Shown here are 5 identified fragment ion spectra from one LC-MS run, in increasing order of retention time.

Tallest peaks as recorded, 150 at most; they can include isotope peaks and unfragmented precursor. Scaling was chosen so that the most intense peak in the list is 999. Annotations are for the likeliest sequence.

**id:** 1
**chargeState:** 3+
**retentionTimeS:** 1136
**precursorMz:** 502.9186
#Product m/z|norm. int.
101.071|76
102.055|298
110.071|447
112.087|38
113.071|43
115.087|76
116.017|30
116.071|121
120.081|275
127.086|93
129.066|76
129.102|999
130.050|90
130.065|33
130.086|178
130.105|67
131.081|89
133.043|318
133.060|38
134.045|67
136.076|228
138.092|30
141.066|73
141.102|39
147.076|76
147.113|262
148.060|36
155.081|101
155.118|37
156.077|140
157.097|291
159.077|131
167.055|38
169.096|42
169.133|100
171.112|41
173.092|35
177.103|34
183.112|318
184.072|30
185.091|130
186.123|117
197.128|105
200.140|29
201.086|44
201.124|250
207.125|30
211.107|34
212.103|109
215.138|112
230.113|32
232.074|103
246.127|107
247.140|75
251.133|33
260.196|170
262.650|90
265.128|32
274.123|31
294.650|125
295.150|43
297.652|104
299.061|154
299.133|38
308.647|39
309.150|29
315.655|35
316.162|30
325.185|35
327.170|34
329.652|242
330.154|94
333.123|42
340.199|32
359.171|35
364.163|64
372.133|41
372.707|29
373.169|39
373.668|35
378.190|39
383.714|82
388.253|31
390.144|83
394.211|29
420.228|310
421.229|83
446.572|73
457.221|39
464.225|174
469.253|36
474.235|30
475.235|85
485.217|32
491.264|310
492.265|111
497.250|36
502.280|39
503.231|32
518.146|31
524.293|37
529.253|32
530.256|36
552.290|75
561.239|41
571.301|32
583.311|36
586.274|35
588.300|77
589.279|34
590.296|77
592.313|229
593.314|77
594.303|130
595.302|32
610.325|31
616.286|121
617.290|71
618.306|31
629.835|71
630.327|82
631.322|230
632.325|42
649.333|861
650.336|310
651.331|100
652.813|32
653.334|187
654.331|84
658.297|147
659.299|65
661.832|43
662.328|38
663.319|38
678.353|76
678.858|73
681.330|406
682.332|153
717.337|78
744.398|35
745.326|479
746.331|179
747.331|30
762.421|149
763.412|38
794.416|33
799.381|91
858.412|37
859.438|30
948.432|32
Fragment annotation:
102.055 immonium E
112.087 immonium R-NH3
129.102 y1-H2O
130.086 y1-NH3
133.043 immonium C(cam)
134.045 immonium C(cam) M+1
147.113 y1
157.097 a2
185.091 b2
212.103 int. GTA-H2O
230.113 int. GTA
260.196 y2
308.647 b6++
309.150 b6++ M+1
316.162 y6-H2O++
333.123 int. TAC(cam)
364.163 b7-H2O++
372.707 y7-H2O++
373.169 b7++
373.668 b7++ M+1
390.144 int. GTAC(cam)
420.228 y3
421.229 y3 M+1
474.235 y4-NH3
491.264 y4
492.265 y4 M+1
529.253 int. PM(ox)RGA
552.290 b6-CH4SO
592.313 y5
593.314 y5 M+1
616.286 b6
617.290 b6 M+1
629.835 y12-CH4SO++
631.322 y6-H2O
632.325 y6-H2O M+1
649.333 y6
650.336 y6 M+1
658.297 int. PM(ox)RGAE
659.299 int. PM(ox)RGAE M+1
661.832 y12++
662.328 y12++ M+1
681.330 b7-CH4SO
682.332 b7-CH4SO M+1
717.337 a7
744.398 y7-H2O
745.326 b7
746.331 b7 M+1
747.331 b7 M+2
762.421 y7
794.416 b8-CH4SO
858.412 b8
Sequence: SPM(ox)RGAELGTAC(cam)LK, probability 99%
Precursor mass error: +0.6 ppm; Intensity explained: 52%; Source protein: Transcobalamin-2 (TCN2, P20062)

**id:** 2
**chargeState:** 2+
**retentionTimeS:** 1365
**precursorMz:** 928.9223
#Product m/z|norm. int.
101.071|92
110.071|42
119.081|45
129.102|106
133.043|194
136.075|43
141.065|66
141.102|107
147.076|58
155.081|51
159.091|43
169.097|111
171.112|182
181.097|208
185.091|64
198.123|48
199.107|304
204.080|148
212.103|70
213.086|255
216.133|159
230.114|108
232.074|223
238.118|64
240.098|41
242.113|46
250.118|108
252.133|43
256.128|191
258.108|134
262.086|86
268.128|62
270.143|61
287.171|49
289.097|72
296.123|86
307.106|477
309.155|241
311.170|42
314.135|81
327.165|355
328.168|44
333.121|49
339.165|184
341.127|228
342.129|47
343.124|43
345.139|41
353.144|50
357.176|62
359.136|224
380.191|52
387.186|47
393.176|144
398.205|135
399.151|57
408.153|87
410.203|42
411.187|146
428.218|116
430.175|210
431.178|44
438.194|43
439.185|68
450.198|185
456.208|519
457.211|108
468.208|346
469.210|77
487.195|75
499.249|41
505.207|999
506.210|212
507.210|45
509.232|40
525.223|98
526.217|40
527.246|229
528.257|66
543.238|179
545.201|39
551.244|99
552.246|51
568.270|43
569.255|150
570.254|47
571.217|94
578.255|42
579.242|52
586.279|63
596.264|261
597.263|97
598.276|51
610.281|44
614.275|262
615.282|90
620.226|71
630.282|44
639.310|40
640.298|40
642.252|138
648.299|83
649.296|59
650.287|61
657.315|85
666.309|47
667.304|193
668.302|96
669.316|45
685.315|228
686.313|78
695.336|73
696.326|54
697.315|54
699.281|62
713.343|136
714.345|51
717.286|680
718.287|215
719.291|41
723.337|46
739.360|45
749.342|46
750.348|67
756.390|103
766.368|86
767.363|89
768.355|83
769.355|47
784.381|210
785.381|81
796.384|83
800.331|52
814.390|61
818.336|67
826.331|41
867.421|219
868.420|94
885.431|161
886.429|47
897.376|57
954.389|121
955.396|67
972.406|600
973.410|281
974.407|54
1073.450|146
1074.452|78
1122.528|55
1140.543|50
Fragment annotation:
101.071 immonium Q
133.043 immonium C(cam)
141.102 a2
147.076 y2
155.081 int. PG
169.097 b2
171.112 int. AV
181.097 int. PT-H2O
185.091 int. PD-CO
199.107 int. PT
204.080 int. C(cam)A-CO
212.103 int. TQ-H2O
213.086 int. PD
230.114 int. TQ
232.074 int. C(cam)A
238.118 int. TPG-H2O
240.098 int. QE-H2O
252.133 b3-H2O
256.128 int. TPG
258.108 int. QE
262.086 int. TC(cam)
270.143 b3
289.097 y3-H2O
296.123 int. TPD-H2O
307.106 y3
309.155 int. PTQ-H2O
314.135 int. TPD
327.165 int. PTQ
328.168 int. PTQ M+1
333.121 int. TC(cam)A
341.127 int. PTC(cam)-H2O
342.129 int. PTC(cam)-H2O M+1
345.139 int. QES
357.176 int. TPGT
359.136 int. PTC(cam)
380.191 b4-H2O
387.186 int. ESAV
398.205 b4
408.153 y4
411.187 int. TPDP
430.175 int. PTC(cam)A
431.178 int. PTC(cam)A M+1
456.208 int. PTQE
457.211 int. PTQE M+1
468.208 int. PGTPD
469.210 int. PGTPD M+1
487.195 y5-H2O
499.249 a5
505.207 y5
506.210 y5 M+1
507.210 y5 M+2
509.232 b5-H2O
527.246 b5
543.238 int. PTQES
571.217 int. PDPTC(cam)
586.279 a6
596.264 b6-H2O
597.263 b6-H2O M+1
614.275 b6
615.282 b6 M+1
620.226 y6
642.252 int. PDPTC(cam)A
657.315 a7
667.304 b7-H2O
668.302 b7-H2O M+1
685.315 b7
686.313 b7 M+1
699.281 y7-H2O
717.286 y7
718.287 y7 M+1
719.291 y7 M+2
756.390 a8
766.368 b8-H2O
767.363 b8-NH3
784.381 b8
785.381 b8 M+1
800.331 y8-H2O
818.336 y8
867.421 b9-H2O
868.420 b9-H2O M+1
885.431 b9
886.429 b9 M+1
954.389 y10-H2O
955.396 y10-H2O M+1
972.406 y10
973.410 y10 M+1
974.407 y10 M+2
1073.450 y11
1074.452 y11 M+1
1122.528 b12-H2O
1140.543 b12
Sequence: APTQESAVTPGTPDPTC(cam)AG, probability 99%
Precursor mass error: +2.3 ppm; Intensity explained: 78%; Source protein: Tumor necrosis factor receptor superfamily member 13B (TNFRSF13B, O14836)

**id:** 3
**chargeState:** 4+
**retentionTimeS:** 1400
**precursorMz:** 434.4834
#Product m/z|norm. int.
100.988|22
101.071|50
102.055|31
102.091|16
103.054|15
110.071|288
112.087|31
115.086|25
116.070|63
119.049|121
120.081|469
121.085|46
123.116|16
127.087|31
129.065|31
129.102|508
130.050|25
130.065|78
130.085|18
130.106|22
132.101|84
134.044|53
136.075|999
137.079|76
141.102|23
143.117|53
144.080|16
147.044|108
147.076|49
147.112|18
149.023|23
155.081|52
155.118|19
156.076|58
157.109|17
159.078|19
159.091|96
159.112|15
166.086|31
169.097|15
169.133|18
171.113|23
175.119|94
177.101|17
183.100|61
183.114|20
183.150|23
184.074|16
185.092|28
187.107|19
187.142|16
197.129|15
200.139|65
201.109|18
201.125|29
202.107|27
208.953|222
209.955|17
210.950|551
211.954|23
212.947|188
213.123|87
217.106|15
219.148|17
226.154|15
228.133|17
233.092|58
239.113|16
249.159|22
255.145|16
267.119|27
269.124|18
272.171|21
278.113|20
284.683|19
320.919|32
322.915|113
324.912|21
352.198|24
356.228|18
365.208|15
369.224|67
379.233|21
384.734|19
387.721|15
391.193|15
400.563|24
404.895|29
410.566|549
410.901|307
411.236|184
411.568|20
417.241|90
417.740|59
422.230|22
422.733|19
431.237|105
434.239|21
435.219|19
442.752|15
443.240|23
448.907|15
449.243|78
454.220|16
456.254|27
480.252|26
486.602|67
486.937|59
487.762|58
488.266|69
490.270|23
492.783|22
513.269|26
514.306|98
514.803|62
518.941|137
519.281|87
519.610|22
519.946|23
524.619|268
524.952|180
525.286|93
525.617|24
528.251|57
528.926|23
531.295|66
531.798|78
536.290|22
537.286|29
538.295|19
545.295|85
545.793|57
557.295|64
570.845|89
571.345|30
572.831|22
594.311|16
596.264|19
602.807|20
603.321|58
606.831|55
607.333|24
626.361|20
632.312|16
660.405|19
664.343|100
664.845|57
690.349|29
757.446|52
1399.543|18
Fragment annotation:
112.087 immonium R-NH3
120.081 immonium F
121.085 immonium F M+1
136.075 immonium Y
137.079 immonium Y M+1
157.109 y1-H2O
175.119 y1
255.145 y2-NH3
272.171 y2
278.113 b2
352.198 y3-NH3
369.224 y3
391.193 b3
410.566 y11+++
410.901 y11+++ M+1
411.236 y11+++ M+2
411.568 y11+++ M+3
448.907 y12+++
456.254 y4
486.602 y13+++
486.937 y13+++ M+1
487.762 y9++
488.266 y9++ M+1
524.619 y14+++
524.952 y14+++ M+1
525.286 y14+++ M+2
525.617 y14+++ M+3
557.295 y10-NH3++
603.321 y5
606.831 y11-NH3++
607.333 y11-NH3++ M+1
664.343 y12-NH3++
664.845 y12-NH3++ M+1
690.349 y6
Sequence: YNLDVRGARSFSPPR, probability 99%
Precursor mass error: +4.8 ppm; Intensity explained: 42%; Source protein: Integrin alpha-L (ITGAL, P20701)

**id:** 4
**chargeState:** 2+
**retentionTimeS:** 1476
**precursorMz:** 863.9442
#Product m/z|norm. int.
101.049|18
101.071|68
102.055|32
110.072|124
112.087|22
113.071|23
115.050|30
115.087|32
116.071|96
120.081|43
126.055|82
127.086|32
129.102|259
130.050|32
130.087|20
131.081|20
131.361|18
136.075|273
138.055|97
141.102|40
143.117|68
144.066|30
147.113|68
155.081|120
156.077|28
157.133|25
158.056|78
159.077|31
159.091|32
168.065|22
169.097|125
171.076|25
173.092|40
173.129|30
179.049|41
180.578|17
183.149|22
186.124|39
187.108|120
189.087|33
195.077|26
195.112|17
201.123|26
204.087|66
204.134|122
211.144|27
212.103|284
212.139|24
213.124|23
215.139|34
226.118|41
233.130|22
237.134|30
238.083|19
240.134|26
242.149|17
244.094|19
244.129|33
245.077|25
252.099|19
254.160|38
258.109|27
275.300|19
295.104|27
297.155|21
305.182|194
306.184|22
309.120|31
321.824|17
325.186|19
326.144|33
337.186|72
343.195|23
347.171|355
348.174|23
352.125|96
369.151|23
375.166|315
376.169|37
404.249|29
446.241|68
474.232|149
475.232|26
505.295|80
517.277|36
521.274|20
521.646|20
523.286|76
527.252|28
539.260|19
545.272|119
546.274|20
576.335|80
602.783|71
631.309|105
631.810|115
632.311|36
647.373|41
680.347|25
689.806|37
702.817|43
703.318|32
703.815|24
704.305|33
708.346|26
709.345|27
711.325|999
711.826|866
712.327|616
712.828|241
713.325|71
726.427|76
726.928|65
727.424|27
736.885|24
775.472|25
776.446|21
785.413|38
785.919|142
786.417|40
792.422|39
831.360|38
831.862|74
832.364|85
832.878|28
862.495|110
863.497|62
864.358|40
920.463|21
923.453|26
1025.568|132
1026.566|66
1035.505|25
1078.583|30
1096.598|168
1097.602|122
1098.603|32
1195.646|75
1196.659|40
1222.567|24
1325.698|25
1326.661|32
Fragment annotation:
129.102 y1-H2O
130.087 y1-NH3
136.075 immonium Y
147.113 y1
158.056 b1
186.124 y2-H2O
187.108 y2-NH3
204.134 y2
212.103 int. PGG
226.118 int. AAT-H2O
238.083 b2-NH3
244.129 int. AAT
295.104 b3-NH3
305.182 y3
306.184 y3 M+1
343.195 int. AATV
352.125 b4-NH3
369.151 b4
375.166 int. PGGY
376.169 int. PGGY M+1
404.249 y4
474.232 int. PGGYV
475.232 int. PGGYV M+1
505.295 y5
545.272 int. PGGYVA
546.274 int. PGGYVA M+1
576.335 y6
602.783 b12-H2O++
647.373 y7
736.885 y15++
775.472 y8
785.413 y16++
1025.568 y10
1026.566 y10 M+1
1078.583 y11-H2O
1096.598 y11
1097.602 y11 M+1
1098.603 y11 M+2
1222.567 b12
Sequence: (carb)-NPGGYVAYSKAATVTGK, probability 99%
Precursor mass error: +3.0 ppm; Intensity explained: 32%; Source protein: Transferrin receptor protein 1 (TFRC, P02786)

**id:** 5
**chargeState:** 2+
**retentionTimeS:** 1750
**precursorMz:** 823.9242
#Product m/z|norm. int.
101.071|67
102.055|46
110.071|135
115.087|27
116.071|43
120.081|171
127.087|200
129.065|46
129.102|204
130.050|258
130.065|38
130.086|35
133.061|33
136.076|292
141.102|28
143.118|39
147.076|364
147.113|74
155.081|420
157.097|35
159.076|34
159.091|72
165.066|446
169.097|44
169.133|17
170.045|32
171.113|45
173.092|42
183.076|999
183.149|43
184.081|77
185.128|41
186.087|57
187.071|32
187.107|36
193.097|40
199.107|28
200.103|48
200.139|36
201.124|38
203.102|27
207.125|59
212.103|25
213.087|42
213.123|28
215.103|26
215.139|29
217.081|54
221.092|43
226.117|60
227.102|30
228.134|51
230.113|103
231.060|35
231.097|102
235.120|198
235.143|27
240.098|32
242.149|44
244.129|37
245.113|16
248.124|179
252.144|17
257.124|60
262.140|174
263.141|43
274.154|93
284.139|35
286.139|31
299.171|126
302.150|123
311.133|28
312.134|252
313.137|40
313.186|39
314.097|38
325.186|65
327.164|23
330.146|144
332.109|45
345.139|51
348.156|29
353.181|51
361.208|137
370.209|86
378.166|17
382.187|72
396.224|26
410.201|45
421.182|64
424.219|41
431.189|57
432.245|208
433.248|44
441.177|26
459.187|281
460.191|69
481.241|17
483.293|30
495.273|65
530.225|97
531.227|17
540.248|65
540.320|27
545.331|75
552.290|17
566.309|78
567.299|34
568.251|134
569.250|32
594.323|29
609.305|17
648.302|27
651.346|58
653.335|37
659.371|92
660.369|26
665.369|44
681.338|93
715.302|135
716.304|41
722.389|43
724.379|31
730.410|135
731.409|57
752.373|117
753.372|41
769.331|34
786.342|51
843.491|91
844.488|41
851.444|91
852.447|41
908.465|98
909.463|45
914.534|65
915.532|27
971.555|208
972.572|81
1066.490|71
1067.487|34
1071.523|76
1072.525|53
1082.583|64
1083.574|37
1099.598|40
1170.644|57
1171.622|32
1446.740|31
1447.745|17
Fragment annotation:
101.071 immonium Q
102.055 immonium E
120.081 immonium F
129.102 y1-H2O
130.086 y1-NH3
147.113 y1
173.092 a2
183.076 b2-H2O
184.081 b2-H2O M+1
242.149 int. GAL
244.129 y2-H2O
245.113 y2-NH3
257.124 int. AQG
262.140 y2
263.141 y2 M+1
286.139 int. AVD
299.171 int. LAN
313.186 int. GALA
330.146 b3-H2O
348.156 b3
361.208 y3
370.209 int. QGAL
432.245 y4
433.248 y4 M+1
459.187 b4-H2O
460.191 b4-H2O M+1
530.225 b5-H2O
531.227 b5-H2O M+1
545.331 y5
659.371 y6
660.369 y6 M+1
715.302 b7-H2O
716.304 b7-H2O M+1
730.410 y7
731.409 y7 M+1
786.342 b8-H2O
843.491 y8
844.488 y8 M+1
914.534 y9
915.532 y9 M+1
971.555 y10
1082.583 y11-NH3
1099.598 y11
1170.644 y12
1446.740 y14
1447.745 y14 M+1
Sequence: (ac)-ASFEAQGALANIAVDK, probability 99%
Precursor mass error: +1.6 ppm; Intensity explained: 39%; Source protein: HLA class II histocompatibility antigen, DR alpha chain (HLA-DRA, P01903)

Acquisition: Organism: Homo sapiens. The study asks why the celiac disease associated HLA-DQ variants DQ2.5, DQ2.2 and DQ7.5 carry different disease risks by comparing the self-peptides they present. HLA-DQ molecules were affinity purified from nine EBV-transformed B-lymphoblastoid cell lines, three per DQ type, and the bound peptides were eluted. Each cell line had two biological experiments, each run in triplicate by LC-MS/MS, for label-free relative quantification and binding motif analysis. Fragmented using HCD.